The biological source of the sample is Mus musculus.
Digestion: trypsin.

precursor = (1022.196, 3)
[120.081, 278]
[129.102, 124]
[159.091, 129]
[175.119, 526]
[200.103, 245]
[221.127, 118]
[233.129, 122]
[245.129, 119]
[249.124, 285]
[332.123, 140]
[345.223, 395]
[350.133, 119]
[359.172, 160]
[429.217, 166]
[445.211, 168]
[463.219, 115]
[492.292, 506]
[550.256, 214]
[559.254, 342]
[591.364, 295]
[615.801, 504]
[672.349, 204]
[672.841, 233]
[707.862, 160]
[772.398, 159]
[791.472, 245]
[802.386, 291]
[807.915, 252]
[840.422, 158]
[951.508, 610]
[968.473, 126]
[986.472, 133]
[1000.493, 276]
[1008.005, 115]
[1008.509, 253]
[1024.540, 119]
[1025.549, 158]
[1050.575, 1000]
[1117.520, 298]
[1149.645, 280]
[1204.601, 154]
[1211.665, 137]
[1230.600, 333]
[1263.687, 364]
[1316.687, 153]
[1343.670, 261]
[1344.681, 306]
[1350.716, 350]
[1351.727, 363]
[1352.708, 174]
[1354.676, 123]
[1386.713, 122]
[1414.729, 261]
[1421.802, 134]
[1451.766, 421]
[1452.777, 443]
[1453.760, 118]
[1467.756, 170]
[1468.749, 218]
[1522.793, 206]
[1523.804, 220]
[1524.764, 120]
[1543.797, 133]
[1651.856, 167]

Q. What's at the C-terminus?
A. Arginine (R).

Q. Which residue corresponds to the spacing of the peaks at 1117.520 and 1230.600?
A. The spacing comes out at 113.080. That corresponds to leucine or isoleucine (L/I), residue mass 113.084.

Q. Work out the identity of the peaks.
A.
175.119 → y(1) +R
345.223 → y(3) +GI
492.292 → y(4) +F
591.364 → y(5) +V
791.472 → y(7) +SL
951.508 → y(8) +C[+57.0215]
1050.575 → y(9) +V
1149.645 → y(10) +V
1263.687 → y(11) +N
1350.716 → y(12) +S
1451.766 → y(13) +T
1522.793 → y(14) +A
802.386 → b(7)
986.472 → b(9) +PS
1117.520 → b(10) +M
559.254 → b(10)^2
1230.600 → b(11) +L
615.801 → b(11)^2
1343.670 → b(12) +L
672.349 → b(12)^2
1414.729 → b(13) +A
707.862 → b(13)^2
1008.005 → b(19)^2
968.473 → b(9)-18
550.256 → b(10)-18^2
1524.764 → b(14)-18
1386.713 → a(13)
200.103 → AQ internal
245.129 → PF internal
359.172 → PFN internal
429.217 → PSML internal
120.081 → immonium F
1008.509 → b(19)^2 iso1
1344.681 → b(12) iso1
1351.727 → y(12) iso1
1452.777 → y(13) iso1
1523.804 → y(14) iso1

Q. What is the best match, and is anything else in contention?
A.
1. TEGRPFNPSMLLAQATSNVVC[+57.0215]SLVFGIR (confidence 0.99)

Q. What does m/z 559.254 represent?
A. The ion b(10)^2 gives the peak at m/z 559.254; it corresponds to the first 10 residues (TEGRPFNPSM), charge 2+.

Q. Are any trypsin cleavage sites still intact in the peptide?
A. No site was missed.

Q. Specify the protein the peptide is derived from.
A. Cytochrome P450 2S1 (Cyp2s1, Q9DBX6), residues 164 to 191.

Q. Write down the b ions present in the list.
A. b7, b9, b10, b11, b12, b13 and b19.